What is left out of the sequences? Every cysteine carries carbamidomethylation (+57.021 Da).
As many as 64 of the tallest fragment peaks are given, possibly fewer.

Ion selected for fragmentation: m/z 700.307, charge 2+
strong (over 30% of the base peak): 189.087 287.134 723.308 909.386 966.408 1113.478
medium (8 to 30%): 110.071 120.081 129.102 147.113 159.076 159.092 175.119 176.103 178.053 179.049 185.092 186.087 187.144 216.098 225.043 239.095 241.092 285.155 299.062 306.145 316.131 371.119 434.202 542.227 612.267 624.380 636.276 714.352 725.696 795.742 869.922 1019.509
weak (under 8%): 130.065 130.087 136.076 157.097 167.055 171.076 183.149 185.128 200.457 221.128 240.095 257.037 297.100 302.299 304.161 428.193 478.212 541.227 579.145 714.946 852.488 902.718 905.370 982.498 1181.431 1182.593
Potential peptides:
1) TGQFGWSSNMER | confident
Formula: C59H86N18O20S | Intensity explained: 50% | Protein match: Heat shock protein 90 (A0A0F7SUB3) | Position in protein: 547-558 | Species: Phaffia rhodozyma | Observed mass: 1398.599 Da | Cleavage: one end was not made by the enzyme | Stretches of unproven order: T1-G2, S8-M10
Fragment ions: 966.408 y8 | 723.308 y6 | 1113.478 y9 | 287.134 b3 | 909.386 y7 | 159.076 b2 | 175.119 y1 | 636.276 y5 | 186.087 GQ internal | 120.081 immonium F | 612.267 y10-H2O++ | 159.092 immonium W | 434.202 b4 | 304.161 y2

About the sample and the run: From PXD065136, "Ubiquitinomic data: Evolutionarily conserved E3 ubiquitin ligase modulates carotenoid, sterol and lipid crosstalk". The material is from Phaffia rhodozyma. Experimental condition: strain: CBS 6938; genotype: wild type; material: cells; time: 12 h culture; extract: K-ε-GG ubiquitin remnant peptide enrichment. Digest: trypsin. The peptide ions were fragmented by HCD; the mass spectrometer was Q Exactive HF-X.